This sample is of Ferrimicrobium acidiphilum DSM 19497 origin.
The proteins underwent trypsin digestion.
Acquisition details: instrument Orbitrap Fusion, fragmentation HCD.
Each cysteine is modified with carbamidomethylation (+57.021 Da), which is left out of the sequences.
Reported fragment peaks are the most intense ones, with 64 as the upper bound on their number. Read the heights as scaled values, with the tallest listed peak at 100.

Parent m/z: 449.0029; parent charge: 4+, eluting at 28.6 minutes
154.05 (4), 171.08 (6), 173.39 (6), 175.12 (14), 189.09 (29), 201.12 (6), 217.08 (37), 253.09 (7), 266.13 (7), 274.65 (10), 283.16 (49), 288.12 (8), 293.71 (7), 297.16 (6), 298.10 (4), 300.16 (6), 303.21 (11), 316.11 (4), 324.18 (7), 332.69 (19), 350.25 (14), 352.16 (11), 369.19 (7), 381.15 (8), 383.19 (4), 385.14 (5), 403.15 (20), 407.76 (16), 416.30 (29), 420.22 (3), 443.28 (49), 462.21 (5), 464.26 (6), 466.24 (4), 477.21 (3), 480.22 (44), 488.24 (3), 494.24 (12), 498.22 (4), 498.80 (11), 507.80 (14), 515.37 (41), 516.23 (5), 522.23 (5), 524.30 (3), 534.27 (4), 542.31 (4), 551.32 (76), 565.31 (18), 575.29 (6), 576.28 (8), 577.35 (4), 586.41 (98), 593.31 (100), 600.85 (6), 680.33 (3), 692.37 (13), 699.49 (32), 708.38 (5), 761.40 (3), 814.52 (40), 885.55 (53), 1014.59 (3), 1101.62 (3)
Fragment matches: y1 (175.12); int. SE-CO (189.09); int. SE (217.08); int. DH (253.09); int. HQ (266.13); int. SEA (288.12); y5^2 (293.71); b5^2 (297.16); int. EAD-H2O (298.10); int. ADI (300.16); y2 (303.21); int. EAD (316.11); y6^2 (350.25); b3 (352.16); int. DHQ (381.15); int. SEAD (403.15); y7^2 (407.76); y3 (416.30); y8^2 (443.28); b4-H2O (462.21); b4 (480.22); int. DHQL (494.24); y9-H2O^2 (498.80); y9^2 (507.80); y4 (515.37); y10-H2O^2 (542.31); y10^2 (551.32); y15^3 (565.31); b5-H2O (575.29); b5-NH3 (576.28); y5 (586.41); b5 (593.31); y11^2 (600.85); b6 (692.37); y6 (699.49); b7-H2O (761.40); y7 (814.52); y8 (885.55); y9 (1014.59); y10 (1101.62)
Top hit: VDHQLVSEADIAVLKR (confident, 99%)
Calculated mass: 1791.9843 Da
Precursor error: -1.0 ppm
Matched intensity: 83%
Backbone bonds with an ion: 14 of 15
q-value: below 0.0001
Source protein: Catalase-peroxidase (katG, A0A0D8FQQ1)
Position in protein: 438-453
Order not fixed by the main ion series: D2-H3